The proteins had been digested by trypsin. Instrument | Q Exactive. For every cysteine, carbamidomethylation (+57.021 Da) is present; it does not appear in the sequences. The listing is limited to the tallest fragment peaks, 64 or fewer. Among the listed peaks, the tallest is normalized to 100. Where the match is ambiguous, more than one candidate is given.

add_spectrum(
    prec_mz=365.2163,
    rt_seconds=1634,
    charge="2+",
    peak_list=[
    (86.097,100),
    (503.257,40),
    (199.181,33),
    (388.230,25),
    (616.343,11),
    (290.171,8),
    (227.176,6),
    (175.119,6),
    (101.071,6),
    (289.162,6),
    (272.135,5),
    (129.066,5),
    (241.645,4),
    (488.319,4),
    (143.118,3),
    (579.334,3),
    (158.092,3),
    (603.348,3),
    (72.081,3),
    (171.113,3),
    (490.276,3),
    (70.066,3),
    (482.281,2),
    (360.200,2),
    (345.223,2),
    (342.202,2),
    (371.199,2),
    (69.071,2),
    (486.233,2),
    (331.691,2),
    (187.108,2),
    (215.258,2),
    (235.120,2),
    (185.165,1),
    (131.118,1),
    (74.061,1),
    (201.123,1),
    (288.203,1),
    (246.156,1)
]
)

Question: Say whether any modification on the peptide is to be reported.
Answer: No modification to report.

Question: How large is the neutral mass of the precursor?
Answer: Computed: 728.418 Da. Method: (m/z − 1.00728) × 2.

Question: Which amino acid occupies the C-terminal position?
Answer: Arginine, symbol R.

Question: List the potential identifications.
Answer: ILDVGGR
Estimated confidence: 99%

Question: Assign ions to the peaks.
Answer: 86.097 -> Imm-L/I, 503.257 -> y5, 199.181 -> a2, 388.230 -> y4, 616.343 -> y6, 227.176 -> b2, 175.119 -> y1, 289.162 -> y3, 272.135 -> y3-17, 158.092 -> y1-17, 72.081 -> Imm-V, 342.202 -> b3, 486.233 -> y5-17

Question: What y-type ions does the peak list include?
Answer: y1, y3, y4, y5 and y6.

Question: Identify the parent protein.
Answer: Large ribosomal subunit protein bL31 (rpmE, Q0RD99), residues 51 to 57.

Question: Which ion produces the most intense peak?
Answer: m/z 86.097 is assigned as Imm-L/I, that is, the immonium ion of leucine or isoleucine.

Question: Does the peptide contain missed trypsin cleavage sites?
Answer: There are none.